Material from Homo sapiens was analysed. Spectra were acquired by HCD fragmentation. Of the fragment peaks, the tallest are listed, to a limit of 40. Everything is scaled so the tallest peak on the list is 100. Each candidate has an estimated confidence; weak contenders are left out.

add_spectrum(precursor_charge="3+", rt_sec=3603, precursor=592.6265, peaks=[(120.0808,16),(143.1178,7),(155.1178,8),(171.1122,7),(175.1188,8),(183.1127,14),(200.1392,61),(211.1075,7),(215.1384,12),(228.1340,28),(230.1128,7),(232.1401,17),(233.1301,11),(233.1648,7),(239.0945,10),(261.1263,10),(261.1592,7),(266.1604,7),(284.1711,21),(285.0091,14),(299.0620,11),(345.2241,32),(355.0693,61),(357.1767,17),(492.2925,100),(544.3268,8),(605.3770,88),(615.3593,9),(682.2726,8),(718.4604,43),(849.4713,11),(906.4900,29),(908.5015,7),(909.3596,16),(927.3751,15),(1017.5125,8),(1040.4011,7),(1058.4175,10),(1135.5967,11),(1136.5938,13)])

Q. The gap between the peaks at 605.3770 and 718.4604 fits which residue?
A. A gap of 113.0834 fits leucine or isoleucine (L/I), residue mass 113.0841.

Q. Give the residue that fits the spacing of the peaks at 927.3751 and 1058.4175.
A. The difference is 131.0424, which corresponds to methionine (M), residue mass 131.0405.

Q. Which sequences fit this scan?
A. M[Oxidation]IYEETSGMLLFLGR
ID confidence: almost certain, 99%

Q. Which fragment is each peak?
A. {"imm F": 120.0808, "internal LG-CO": 143.1178, "internal LG": 171.1122, "y1": 175.1188, "y2": 232.1401, "a2": 233.1301, "internal LF-CO": 233.1648, "b2": 261.1263, "internal LF": 261.1592, "y3": 345.2241, "y4": 492.2925, "y5": 605.3770, "b5": 682.2726, "y6": 718.4604, "b8-H2O": 909.3596, "b8": 927.3751, "b9-H2O": 1040.4011, "b9": 1058.4175}

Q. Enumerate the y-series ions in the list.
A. y1, y2, y3, y4, y5 and y6.

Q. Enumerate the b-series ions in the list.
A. b2, b5, b8 and b9.

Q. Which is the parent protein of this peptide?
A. Protein Z-dependent protease inhibitor (SERPINA10, Q9UK55), residues 423 to 437.

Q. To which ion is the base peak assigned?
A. m/z 492.2925 = y4; the last 4 residues (FLGR), charge 1+.